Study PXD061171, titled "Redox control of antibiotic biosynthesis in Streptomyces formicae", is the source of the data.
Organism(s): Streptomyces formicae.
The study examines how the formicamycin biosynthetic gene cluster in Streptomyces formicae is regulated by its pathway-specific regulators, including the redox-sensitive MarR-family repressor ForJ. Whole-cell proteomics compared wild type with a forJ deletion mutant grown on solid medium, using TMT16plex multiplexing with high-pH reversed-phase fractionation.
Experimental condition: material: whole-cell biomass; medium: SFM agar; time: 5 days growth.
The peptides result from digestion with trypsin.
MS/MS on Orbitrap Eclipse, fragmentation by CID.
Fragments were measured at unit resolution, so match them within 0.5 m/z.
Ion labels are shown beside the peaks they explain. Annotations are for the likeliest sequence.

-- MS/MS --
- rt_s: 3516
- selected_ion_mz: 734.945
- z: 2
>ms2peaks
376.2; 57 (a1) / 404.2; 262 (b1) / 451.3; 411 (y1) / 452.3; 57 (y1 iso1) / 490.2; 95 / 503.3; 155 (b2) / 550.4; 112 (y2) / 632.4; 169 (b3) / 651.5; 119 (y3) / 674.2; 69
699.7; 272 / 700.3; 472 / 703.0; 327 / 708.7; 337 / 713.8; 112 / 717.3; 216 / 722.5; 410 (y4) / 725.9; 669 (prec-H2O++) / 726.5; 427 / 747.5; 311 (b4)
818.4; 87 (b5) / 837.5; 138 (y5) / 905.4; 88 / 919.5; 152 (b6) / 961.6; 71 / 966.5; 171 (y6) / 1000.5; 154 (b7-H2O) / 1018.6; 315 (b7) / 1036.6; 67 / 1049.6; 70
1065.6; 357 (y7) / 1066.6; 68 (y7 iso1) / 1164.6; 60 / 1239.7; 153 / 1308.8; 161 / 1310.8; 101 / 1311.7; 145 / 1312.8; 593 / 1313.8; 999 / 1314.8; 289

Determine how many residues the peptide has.
Residues: 8.

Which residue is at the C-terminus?
K (lysine).

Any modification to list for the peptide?
Yes - a TMTpro tag on the N-terminus and a TMTpro tag on K8.

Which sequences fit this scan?
[TMTpro]-VVEDATVK[TMTpro], confident